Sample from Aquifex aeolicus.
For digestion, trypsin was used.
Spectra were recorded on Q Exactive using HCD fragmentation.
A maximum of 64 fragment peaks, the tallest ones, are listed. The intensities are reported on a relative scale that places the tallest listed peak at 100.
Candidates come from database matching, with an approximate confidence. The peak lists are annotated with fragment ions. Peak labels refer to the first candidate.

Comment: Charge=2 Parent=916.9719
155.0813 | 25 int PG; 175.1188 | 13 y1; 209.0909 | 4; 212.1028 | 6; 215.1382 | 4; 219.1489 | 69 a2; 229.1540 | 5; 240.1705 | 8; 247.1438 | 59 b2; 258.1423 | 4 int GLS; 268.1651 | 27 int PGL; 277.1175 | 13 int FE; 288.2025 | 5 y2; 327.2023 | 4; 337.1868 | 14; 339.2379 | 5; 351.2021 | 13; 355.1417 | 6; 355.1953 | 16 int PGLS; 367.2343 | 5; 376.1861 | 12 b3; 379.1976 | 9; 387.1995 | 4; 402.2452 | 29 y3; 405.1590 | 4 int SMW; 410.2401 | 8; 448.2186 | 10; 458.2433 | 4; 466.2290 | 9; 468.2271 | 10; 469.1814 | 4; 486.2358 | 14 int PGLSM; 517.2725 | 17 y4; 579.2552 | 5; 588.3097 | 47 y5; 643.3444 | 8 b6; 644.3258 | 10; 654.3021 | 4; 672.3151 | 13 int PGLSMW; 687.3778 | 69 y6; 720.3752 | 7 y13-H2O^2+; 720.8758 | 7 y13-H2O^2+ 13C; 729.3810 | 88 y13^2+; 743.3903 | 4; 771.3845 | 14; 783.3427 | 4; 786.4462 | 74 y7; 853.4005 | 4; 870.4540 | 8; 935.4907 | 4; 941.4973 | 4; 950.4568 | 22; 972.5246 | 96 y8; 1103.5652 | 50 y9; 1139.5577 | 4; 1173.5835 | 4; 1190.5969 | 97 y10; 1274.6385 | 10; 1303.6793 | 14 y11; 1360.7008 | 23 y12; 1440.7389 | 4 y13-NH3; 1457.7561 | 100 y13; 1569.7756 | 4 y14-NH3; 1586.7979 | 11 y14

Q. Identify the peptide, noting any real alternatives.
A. {"VFEPGLSMWVVADNIR": 0.99}

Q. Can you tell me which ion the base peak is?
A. m/z 1457.7561 corresponds to y13, i.e. the last 13 residues (PGLSMWVVADNIR), charge 1+.

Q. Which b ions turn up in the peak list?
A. b2, b3 and b6.

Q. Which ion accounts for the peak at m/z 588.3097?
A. At m/z 588.3097: y5, corresponding to the last 5 residues (ADNIR), charge 1+.